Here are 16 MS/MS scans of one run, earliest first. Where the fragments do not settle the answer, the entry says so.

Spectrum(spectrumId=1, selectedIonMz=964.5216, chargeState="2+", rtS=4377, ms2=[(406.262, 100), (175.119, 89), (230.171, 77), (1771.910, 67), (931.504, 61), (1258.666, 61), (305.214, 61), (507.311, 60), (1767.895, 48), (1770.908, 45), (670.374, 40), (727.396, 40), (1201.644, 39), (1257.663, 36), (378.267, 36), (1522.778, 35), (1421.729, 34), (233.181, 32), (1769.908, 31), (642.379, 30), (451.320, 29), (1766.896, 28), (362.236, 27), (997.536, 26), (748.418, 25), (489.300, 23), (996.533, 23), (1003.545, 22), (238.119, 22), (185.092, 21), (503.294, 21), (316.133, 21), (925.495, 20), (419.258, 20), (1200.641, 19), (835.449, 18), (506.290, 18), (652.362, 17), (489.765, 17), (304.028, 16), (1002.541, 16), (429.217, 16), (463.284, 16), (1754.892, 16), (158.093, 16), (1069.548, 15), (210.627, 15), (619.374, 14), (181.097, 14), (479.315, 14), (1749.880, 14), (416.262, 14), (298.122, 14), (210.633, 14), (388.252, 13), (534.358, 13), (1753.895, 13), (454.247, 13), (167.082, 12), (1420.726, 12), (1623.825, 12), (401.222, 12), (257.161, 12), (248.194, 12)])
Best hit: [TMTpro]-TTYGPTAPSMISAAVR via the M+1 peak (prob. 0.99)
Peak annotations: 158.093: y1-NH3, 175.119: y1, 257.161: y2-NH3, 298.122: int PSM-H2O, 305.214: tag ion, 316.133: int PSM, 378.267: a1, 406.262: b1, 416.262: y4, 429.217: int PSMI, 479.315: a2, 489.300: b2-H2O, 503.294: y5, 507.311: b2, 642.379: a3, 652.362: b3-H2O, 670.374: b3, 727.396: b4, 925.495: b6, 931.504: y9, 996.533: b7, 997.536: b7 iso1, 1002.541: y10, 1003.545: y10 iso1, 1200.641: y12, 1201.644: y12 iso1, 1257.663: y13, 1258.666: y13 iso1, 1420.726: y14, 1421.729: y14 iso1

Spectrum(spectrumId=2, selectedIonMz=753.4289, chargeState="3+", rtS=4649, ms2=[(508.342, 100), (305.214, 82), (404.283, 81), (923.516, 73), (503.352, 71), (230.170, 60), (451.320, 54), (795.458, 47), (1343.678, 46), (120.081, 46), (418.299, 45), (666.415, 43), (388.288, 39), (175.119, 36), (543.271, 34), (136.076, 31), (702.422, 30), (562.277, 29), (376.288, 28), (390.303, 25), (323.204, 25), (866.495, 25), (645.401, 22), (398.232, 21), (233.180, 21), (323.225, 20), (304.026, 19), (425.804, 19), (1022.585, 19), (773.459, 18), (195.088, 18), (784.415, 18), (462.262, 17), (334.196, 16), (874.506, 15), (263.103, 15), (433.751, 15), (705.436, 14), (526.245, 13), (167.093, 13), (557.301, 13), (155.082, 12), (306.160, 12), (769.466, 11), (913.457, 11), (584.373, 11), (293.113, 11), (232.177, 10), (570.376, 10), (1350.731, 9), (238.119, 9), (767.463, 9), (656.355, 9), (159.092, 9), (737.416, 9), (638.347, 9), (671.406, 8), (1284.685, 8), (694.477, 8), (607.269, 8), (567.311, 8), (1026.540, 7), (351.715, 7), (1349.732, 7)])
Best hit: [TMTpro]-VVYEAGVFDVTAGHGK[TMTpro] via the M+1 peak (prob. 0.90)
Peak annotations: 120.081: Imm-F, 136.076: Imm-Y, 167.093: int GH-CO, 195.088: int GH, 263.103: int FD, 293.113: int YE, 305.214: tag ion, 323.204: y3^2+, 351.715: y4^2+, 376.288: a1, 404.283: b1, 451.320: y1, 503.352: b2, 508.342: y2, 645.401: y3, 666.415: b3, 702.422: y4, 767.463: a4, 773.459: y5, 795.458: b4, 866.495: b5, 874.506: y6, 923.516: b6, 1022.585: b7, 1284.685: b9

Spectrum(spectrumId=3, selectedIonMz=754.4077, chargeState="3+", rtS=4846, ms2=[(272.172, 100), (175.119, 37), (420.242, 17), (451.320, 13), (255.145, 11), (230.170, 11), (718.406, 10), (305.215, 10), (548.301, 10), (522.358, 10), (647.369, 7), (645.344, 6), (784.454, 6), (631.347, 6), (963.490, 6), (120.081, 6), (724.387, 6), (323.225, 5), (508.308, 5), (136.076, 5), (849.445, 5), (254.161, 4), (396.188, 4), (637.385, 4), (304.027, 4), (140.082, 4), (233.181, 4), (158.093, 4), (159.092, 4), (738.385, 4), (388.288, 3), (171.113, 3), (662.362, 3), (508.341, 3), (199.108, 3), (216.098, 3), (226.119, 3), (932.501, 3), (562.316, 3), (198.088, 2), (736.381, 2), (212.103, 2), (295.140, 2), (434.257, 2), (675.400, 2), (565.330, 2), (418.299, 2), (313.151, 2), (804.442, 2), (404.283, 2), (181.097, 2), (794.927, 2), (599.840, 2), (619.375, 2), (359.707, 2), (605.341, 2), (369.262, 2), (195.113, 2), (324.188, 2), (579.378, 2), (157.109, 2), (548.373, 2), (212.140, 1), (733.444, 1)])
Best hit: [TMTpro]-K[TMTpro]YDNC[Carbamidomethyl]WLALTDPR via the M+1 peak (prob. 0.99)
Peak annotations: 136.076: Imm-Y, 157.109: y1-H2O, 158.093: y1-NH3, 159.092: Imm-W, 175.119: y1, 254.161: y2-H2O, 255.145: y2-NH3, 272.172: y2, 305.215: tag ion, 369.262: b1^2+, 508.308: b3^2+, 565.330: b4^2+, 645.344: b5^2+, 738.385: b6^2+, 794.927: b7^2+

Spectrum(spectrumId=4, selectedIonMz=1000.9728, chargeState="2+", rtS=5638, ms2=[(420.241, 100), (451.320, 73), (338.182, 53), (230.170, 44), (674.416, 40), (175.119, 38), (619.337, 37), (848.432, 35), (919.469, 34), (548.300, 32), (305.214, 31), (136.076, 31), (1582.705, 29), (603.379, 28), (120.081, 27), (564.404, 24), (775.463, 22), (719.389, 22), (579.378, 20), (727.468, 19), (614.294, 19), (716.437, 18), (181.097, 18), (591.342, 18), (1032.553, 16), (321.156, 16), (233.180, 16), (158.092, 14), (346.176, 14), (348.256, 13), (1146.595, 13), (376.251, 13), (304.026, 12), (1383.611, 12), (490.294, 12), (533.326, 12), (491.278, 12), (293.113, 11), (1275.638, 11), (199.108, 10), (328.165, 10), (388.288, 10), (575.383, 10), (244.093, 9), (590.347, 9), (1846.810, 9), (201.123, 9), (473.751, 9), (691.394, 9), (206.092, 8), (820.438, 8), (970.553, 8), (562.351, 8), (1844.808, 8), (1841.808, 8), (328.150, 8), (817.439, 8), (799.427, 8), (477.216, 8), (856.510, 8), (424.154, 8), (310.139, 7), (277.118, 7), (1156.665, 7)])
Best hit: [TMTpro]-DAGAPTFMYEFEYR (prob. 0.99)
Peak annotations: 120.081: Imm-F, 136.076: Imm-Y, 158.092: y1-NH3, 175.119: y1, 305.214: tag ion, 321.156: y2-NH3, 328.165: int PTF-H2O, 338.182: y2, 346.176: int PTF, 420.241: b1, 424.154: int MYE, 477.216: int PTFM, 491.278: b2, 548.300: b3, 591.342: a4, 614.294: y4, 619.337: b4, 799.427: b6-H2O, 817.439: b6

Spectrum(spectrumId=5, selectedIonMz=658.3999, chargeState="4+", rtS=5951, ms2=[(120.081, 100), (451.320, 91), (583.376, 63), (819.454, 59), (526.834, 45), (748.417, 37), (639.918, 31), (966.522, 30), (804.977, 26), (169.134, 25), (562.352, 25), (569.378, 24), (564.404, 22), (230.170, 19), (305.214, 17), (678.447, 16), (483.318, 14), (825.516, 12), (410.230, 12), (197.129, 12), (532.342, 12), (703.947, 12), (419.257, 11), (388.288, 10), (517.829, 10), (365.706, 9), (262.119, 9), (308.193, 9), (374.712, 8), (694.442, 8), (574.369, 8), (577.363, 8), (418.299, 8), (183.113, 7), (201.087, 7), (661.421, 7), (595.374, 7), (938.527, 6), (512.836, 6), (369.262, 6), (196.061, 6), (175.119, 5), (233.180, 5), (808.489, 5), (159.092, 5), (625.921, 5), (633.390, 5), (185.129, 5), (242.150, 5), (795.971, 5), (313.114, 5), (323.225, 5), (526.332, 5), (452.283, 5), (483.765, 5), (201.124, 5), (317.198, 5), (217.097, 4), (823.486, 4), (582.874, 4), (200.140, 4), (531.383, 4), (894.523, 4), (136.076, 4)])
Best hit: [TMTpro]-K[TMTpro]VESIIQSDPVFNLK[TMTpro] via the M+1 peak (prob. 0.99)
Peak annotations: 120.081: Imm-F, 169.134: int PV-CO, 183.113: int SI-H2O, 197.129: int PV, 201.124: int SI, 242.150: int IQ, 262.119: int FN, 305.214: tag ion, 369.262: b1^2+, 451.320: y1, 483.318: b3^2+, 517.829: b4-H2O^2+, 526.834: b4^2+, 564.404: y2, 574.369: b5-H2O^2+, 583.376: b5^2+, 639.918: b6^2+, 661.421: y3-NH3, 678.447: y3, 703.947: b7^2+, 795.971: b9-H2O^2+, 804.977: b9^2+, 808.489: y4-NH3, 825.516: y4, 894.523: b11-NH3^2+, 938.527: y14-NH3^2+

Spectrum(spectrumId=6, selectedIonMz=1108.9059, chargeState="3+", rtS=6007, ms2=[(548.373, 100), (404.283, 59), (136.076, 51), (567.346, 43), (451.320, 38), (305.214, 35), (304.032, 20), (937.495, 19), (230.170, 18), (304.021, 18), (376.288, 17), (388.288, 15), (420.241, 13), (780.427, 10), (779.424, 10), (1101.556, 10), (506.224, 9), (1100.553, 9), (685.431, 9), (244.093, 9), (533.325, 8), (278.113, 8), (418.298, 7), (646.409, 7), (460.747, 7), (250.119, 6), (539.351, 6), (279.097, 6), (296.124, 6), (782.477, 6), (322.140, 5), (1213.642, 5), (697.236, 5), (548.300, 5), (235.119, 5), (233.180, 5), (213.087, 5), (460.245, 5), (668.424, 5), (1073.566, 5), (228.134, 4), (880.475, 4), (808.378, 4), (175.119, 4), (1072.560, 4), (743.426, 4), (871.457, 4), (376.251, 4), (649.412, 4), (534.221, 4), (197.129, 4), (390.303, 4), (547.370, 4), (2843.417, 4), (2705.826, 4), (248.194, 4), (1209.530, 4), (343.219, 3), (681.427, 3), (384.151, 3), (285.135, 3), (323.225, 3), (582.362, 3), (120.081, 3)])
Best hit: [TMTpro]-VYPDTGYINYDQLEENASLFHPK[TMTpro] via the M+3 peak (prob. 0.90)
Peak annotations: 120.081: Imm-F, 136.076: Imm-Y, 213.087: int PD, 228.134: int IN, 235.119: int HP, 244.093: int DQ, 250.119: int NY-CO, 278.113: int NY, 279.097: int YD, 285.135: int FH, 305.214: tag ion, 322.140: int TGY, 343.219: y3^2+, 376.288: a1, 404.283: b1, 451.320: y1, 506.224: int INYD, 534.221: int PDTGY, 539.351: a2, 548.373: y2, 567.346: b2, 685.431: y3, 779.424: b4, 780.427: b4 iso1, 880.475: b5, 937.495: b6, 1072.560: a7, 1073.566: a7 iso1, 1100.553: b7, 1101.556: b7 iso1, 1213.642: b8

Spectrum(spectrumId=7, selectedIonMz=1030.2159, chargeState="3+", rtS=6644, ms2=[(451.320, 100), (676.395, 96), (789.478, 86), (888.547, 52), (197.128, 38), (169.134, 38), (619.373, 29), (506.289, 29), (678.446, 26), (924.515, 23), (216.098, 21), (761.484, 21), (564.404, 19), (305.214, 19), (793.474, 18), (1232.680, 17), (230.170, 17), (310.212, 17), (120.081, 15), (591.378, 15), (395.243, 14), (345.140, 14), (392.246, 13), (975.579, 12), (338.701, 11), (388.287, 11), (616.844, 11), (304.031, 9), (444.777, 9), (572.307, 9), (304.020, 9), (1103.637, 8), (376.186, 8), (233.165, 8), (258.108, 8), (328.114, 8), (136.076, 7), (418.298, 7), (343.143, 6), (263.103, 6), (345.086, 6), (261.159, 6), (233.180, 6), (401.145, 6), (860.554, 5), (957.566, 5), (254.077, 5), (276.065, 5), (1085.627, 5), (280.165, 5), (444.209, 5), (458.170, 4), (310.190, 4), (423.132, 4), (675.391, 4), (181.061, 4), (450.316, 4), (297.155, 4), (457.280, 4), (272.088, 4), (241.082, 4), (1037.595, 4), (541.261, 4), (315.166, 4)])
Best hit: [TMTpro]-SNIGIVSQEPVLFDC[Carbamidomethyl]SIMDNIK[TMTpro] via the M+1 peak (prob. 0.99)
Peak annotations: 120.081: Imm-F, 169.134: int PV-CO, 197.128: int PV, 216.098: int SQ, 233.165: int LF-CO, 258.108: int QE, 261.159: int LF, 263.103: int FD, 276.065: int DC[Carbamidomethyl], 297.155: int VSQ-H2O, 305.214: tag ion, 310.212: int PVL, 315.166: int VSQ, 345.140: int SQE, 376.186: int LFD, 392.246: b1, 423.132: int FDC[Carbamidomethyl], 444.209: int VSQE, 451.320: y1, 457.280: int PVLF, 506.289: b2, 564.404: y2, 572.307: int PVLFD, 591.378: a3, 619.373: b3, 676.395: b4, 678.446: y3, 761.484: a5, 789.478: b5, 793.474: y4, 860.554: a6, 888.547: b6, 924.515: y5, 957.566: b7-H2O, 975.579: b7, 1037.595: y6, 1085.627: b8-H2O, 1103.637: b8, 1232.680: b9

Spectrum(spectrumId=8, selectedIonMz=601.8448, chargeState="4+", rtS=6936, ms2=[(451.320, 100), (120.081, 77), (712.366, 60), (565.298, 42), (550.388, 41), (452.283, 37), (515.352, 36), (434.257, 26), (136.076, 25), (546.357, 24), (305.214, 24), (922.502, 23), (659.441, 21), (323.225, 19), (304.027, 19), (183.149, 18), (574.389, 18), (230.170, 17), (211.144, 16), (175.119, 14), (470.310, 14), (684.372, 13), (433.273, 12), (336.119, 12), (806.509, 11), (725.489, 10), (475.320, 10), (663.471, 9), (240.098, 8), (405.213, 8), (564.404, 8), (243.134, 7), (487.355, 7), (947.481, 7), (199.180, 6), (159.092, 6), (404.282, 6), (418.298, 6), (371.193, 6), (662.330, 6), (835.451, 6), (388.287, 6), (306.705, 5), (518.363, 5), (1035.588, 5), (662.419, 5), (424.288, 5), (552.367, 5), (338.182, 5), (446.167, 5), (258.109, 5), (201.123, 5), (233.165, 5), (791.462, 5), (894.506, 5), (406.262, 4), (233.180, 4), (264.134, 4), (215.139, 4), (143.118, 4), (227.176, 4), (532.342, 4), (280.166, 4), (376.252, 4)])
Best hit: [TMTpro]-EMFPIIEQYGDILVK[TMTpro] via the M+1 peak (prob. 0.99)
Peak annotations: 120.081: Imm-F, 136.076: Imm-Y, 183.149: int PI-CO, 199.180: int II-CO, 211.144: int PI, 215.139: int IE-CO, 227.176: int II, 240.098: int EQ-H2O, 243.134: int IE, 258.109: int EQ, 305.214: tag ion, 336.119: int YGD, 371.193: int IEQ, 406.262: a1, 434.257: b1, 451.320: y1, 550.388: y2, 565.298: b2, 663.471: y3, 684.372: a3, 712.366: b3, 894.506: a5, 922.502: b5, 1035.588: b6

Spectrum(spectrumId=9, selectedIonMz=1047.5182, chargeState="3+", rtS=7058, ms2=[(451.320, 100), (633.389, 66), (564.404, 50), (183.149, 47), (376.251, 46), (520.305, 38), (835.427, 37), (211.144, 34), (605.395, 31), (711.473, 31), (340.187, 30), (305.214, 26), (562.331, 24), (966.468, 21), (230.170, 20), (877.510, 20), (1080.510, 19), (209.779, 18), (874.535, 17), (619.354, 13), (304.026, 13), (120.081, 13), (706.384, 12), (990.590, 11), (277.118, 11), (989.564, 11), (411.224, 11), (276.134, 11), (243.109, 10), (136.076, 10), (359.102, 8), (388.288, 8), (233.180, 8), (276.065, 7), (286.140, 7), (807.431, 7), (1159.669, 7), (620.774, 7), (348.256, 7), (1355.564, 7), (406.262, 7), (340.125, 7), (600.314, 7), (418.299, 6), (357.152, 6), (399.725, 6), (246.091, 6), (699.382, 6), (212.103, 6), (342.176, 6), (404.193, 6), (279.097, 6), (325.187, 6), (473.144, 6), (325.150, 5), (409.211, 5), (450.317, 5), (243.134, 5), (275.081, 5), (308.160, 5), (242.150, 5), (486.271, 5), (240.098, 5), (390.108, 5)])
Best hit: [TMTpro]-AWGSEMNC[Carbamidomethyl]DTNPLEAGLDYFIK[TMTpro] via the M+1 peak (prob. 0.98)
Peak annotations: 120.081: Imm-F, 136.076: Imm-Y, 183.149: int PL-CO, 211.144: int PL, 212.103: int NP, 242.150: int AGL, 243.134: int LE, 246.091: int MN, 275.081: int NC[Carbamidomethyl], 276.065: int C[Carbamidomethyl]D, 279.097: int DY, 286.140: int GLD, 305.214: tag ion, 325.187: int NPL, 340.187: int PLE, 348.256: a1, 376.251: b1, 390.108: int NC[Carbamidomethyl]D, 411.224: int PLEA, 451.320: y1, 562.331: b2, 564.404: y2, 619.354: b3, 706.384: b4, 711.473: y3, 807.431: a5, 835.427: b5, 874.535: y4, 966.468: b6, 989.564: y5, 1080.510: b7, 1159.669: y7, 1355.564: b9

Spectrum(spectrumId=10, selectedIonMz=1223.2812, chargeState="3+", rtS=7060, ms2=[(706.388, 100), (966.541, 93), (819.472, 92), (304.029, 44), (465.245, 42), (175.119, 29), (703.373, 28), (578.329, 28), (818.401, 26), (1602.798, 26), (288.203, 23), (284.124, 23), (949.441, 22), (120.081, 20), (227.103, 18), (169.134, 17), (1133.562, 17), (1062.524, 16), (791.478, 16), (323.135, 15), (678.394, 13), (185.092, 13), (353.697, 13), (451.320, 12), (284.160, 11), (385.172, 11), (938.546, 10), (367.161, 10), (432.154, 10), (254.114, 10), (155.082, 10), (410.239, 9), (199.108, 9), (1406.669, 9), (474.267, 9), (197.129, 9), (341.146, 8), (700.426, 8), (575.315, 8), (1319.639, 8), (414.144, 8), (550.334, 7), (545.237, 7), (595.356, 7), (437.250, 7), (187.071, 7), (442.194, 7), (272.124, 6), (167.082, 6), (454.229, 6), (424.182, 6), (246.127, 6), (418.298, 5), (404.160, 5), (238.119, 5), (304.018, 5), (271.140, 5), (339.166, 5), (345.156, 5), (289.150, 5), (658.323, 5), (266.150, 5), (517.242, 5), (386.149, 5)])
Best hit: [TMTpro]-C[Carbamidomethyl]IQIFPSSC[Carbamidomethyl]LLGPEGTPVSWALMDQTGEIR via the M+1 peak (prob. 0.99)
Peak annotations: 120.081: Imm-F, 155.082: int GP, 167.082: int PS-H2O, 169.134: int PV-CO, 175.119: y1, 185.092: int PS, 187.071: int EG, 197.129: int PV, 199.108: int TP, 227.103: int PE, 254.114: int PSS-H2O, 266.150: int PVS-H2O, 272.124: int PSS, 284.124: int GPE, 284.160: int PVS, 288.203: y2, 341.146: int GPEG, 345.156: int SWA, 385.172: int PEGT, 432.154: int PSSC[Carbamidomethyl], 437.250: a1, 465.245: b1, 474.267: y4, 545.237: int PSSC[Carbamidomethyl]L, 550.334: a2, 575.315: y5, 578.329: b2, 658.323: int PSSC[Carbamidomethyl]LL, 678.394: a3, 703.373: y6, 706.388: b3, 791.478: a4, 818.401: y7, 819.472: b4, 938.546: a5, 949.441: y8, 966.541: b5, 1062.524: y9, 1133.562: y10, 1319.639: y11, 1406.669: y12, 1602.798: y14

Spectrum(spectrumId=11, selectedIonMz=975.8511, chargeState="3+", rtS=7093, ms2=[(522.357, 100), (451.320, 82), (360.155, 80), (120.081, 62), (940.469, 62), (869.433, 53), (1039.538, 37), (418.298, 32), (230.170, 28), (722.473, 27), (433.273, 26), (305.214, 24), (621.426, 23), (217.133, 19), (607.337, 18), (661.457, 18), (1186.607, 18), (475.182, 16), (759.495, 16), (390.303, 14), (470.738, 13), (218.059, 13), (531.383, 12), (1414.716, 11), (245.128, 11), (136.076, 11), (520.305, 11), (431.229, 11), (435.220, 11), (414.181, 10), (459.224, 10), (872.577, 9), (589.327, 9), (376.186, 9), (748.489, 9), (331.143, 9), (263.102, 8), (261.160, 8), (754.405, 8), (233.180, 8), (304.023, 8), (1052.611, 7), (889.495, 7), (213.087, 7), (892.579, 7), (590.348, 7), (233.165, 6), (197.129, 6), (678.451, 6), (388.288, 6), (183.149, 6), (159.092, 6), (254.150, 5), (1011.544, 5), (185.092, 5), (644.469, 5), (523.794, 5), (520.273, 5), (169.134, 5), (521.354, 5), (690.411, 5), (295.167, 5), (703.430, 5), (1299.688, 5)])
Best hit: [TMTpro]-QSSFDAVFLDPFDVC[Carbamidomethyl]GLTVAK[TMTpro] via the M+1 peak (prob. 0.99)
Peak annotations: 120.081: Imm-F, 185.092: int DP-CO, 213.087: int DP, 217.133: int PF-CO, 218.059: int C[Carbamidomethyl]G, 233.165: int FL-CO, 245.128: int PF, 261.160: int FL, 263.102: int FD, 305.214: tag ion, 331.143: int C[Carbamidomethyl]GL, 360.155: int DPF, 376.186: int FLD, 433.273: b1, 451.320: y1, 459.224: int PFDV, 475.182: int DPFD, 520.305: b2, 522.357: y2, 589.327: b3-H2O, 607.337: b3, 621.426: y3, 722.473: y4, 754.405: b4, 869.433: b5, 892.579: y6, 940.469: b6, 1011.544: a7, 1039.538: b7, 1052.611: y7, 1186.607: b8, 1299.688: b9, 1414.716: b10

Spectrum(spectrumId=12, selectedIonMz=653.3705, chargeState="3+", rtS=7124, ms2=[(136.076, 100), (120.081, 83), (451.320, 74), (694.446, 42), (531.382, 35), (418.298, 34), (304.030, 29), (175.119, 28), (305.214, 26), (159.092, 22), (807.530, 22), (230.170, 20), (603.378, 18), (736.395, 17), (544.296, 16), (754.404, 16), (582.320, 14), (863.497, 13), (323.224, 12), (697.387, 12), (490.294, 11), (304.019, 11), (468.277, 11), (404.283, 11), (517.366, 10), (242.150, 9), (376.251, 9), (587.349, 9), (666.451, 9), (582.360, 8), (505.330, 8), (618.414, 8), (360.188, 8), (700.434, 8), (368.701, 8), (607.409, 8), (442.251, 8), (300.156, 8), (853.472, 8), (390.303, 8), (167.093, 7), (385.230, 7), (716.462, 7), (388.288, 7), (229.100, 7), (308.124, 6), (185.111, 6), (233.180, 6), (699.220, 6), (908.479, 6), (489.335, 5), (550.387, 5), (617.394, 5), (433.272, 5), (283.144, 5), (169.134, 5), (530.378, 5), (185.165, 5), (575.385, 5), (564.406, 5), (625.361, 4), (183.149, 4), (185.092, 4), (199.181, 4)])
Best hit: [TMTpro]-YNATVIQ[Deamidated]YIGELLR (prob. 0.80); else [TMTpro]-YNATVIQYIGELLR via the M+1 peak (prob. 0.10)
Peak annotations (top candidate): 136.076: Imm-Y, 175.119: y1, 300.156: int IGE, 305.214: tag ion, 468.277: b1, 582.320: b2, 587.349: y5, 625.361: a3, 700.434: y6, 736.395: b4-H2O, 754.404: b4, 853.472: b5, 863.497: y7

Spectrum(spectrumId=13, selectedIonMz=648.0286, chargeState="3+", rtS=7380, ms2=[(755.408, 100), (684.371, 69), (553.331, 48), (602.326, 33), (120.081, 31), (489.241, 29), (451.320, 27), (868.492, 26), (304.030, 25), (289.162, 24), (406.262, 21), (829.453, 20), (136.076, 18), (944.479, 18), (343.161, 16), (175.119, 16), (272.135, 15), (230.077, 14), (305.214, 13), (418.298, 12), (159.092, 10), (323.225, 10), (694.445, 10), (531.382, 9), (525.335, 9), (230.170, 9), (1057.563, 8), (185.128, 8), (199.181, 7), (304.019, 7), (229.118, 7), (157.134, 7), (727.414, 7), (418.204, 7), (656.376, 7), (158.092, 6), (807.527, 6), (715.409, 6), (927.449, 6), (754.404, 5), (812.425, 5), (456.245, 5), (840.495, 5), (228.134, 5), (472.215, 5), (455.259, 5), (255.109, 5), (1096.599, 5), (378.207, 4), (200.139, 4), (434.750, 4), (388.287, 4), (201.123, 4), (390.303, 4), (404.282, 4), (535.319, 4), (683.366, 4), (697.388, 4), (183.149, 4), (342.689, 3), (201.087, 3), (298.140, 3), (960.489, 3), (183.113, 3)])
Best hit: [TMTpro]-TFM[Oxidation]ALLDNLLAENR via the M+1 peak (prob. 0.90)
Peak annotations: 120.081: Imm-F, 158.092: y1-NH3, 175.119: y1, 272.135: y2-NH3, 289.162: y2, 305.214: tag ion, 343.161: int LDN, 406.262: b1, 418.204: y3, 456.245: int LLDN, 472.215: y4-NH3, 489.241: y4, 525.335: a2, 535.319: b2-H2O, 553.331: b2, 602.326: y5, 715.409: y6, 812.425: y7-NH3, 829.453: y7, 927.449: y8-NH3, 944.479: y8, 1057.563: y9

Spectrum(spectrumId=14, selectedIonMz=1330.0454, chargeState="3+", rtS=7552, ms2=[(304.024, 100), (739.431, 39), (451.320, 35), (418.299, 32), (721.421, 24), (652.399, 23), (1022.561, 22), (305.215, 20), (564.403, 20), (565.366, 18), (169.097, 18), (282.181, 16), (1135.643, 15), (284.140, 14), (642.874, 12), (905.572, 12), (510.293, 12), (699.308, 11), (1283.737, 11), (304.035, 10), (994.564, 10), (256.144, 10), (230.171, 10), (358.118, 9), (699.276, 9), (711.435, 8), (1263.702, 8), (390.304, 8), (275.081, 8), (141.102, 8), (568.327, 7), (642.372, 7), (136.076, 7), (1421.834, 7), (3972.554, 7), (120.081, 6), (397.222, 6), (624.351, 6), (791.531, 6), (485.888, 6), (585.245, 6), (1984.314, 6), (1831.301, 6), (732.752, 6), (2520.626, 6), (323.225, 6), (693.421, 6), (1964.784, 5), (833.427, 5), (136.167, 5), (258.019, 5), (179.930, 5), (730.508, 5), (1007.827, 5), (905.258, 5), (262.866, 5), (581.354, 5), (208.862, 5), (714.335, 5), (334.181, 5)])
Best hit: [TMTpro]-LFSSPWLQVC[Carbamidomethyl]NTFPAIIDYFPGSHNQVLK[TMTpro] via the M+1 peak (prob. 0.90)
Peak annotations: 120.081: Imm-F, 136.076: Imm-Y, 141.102: int PA-CO, 169.097: int PA, 256.144: int PW-CO, 275.081: int C[Carbamidomethyl]N, 282.181: int PAI, 284.140: int PW, 305.215: tag ion, 390.304: a1, 397.222: int PWL, 418.299: b1, 451.320: y1, 510.293: int PAIID, 564.403: y2, 565.366: b2, 624.351: int PWLQV, 642.372: y9^2+, 642.874: y9^2+ iso1, 652.399: b3, 711.435: a4, 721.421: b4-H2O, 739.431: b4, 791.531: y4, 905.572: y5, 994.564: a6, 1022.561: b6, 1135.643: b7, 1263.702: b8, 1283.737: y9

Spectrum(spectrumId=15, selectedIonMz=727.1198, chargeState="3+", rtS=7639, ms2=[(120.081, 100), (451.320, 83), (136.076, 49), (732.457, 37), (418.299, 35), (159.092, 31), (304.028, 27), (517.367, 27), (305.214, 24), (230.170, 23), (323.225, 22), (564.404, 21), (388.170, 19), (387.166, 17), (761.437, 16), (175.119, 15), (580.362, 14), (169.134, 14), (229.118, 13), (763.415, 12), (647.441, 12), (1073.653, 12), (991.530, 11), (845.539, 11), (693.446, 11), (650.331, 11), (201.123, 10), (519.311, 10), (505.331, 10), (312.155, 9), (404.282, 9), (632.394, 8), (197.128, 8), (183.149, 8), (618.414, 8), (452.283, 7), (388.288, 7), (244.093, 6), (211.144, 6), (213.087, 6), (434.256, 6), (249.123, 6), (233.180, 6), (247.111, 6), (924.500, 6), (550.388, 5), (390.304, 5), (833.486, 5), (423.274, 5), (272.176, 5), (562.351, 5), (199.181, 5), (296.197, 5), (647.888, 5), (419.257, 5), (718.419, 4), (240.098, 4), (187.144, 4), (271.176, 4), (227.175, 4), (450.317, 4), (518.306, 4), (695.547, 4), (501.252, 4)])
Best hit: [TMTpro]-LSLNLLDLIWLEK[TMTpro] via the M+1 peak (prob. 0.99)
Peak annotations: 159.092: Imm-W, 305.214: tag ion, 390.304: a1, 418.299: b1, 451.320: y1, 505.331: b2, 562.351: y2-H2O, 580.362: y2, 618.414: b3, 693.446: y3, 732.457: b4, 845.539: b5, 1073.653: b7

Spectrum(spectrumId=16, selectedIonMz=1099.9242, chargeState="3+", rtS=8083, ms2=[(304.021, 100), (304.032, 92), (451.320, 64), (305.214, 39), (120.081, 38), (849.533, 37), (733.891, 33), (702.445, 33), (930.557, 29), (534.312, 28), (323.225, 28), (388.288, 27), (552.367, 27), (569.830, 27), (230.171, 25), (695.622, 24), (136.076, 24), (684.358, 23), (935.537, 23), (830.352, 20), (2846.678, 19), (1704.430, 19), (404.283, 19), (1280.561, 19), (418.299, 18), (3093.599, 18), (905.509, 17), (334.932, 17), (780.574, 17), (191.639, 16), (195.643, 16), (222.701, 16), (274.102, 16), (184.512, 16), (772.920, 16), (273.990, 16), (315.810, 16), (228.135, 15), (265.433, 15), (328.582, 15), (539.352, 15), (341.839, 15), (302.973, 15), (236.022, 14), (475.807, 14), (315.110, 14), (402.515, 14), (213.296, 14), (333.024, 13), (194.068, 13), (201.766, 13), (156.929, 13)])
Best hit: [TMTpro]-GLQVVEHAC[Carbamidomethyl]SVTSLMLGETMPSITK[TMTpro] via the M+1 peak (prob. 0.90)
Peak annotations: 305.214: tag ion, 451.320: y1, 534.312: b7^2+, 552.367: y2, 569.830: b8^2+, 684.358: b10-H2O^2+, 702.445: b4, 733.891: b11-H2O^2+, 849.533: y5, 930.557: b6

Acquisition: The sample was taken from Rattus norvegicus. Tissue lysed in RIPA buffer with inhibitors; SP3 digestion with trypsin; TMTpro 16-plex labelling; two fractions; nano-LC (UltiMate 3000, NanoMate ESI) on Q Exactive HF, top-15 data-dependent acquisition. Recorded for this sample: strain: Wistar (RjHan:WI), male; material: liver; fraction: 1. The protein sample was treated with trypsin for digestion. Run on Q Exactive HF, fragmented with HCD.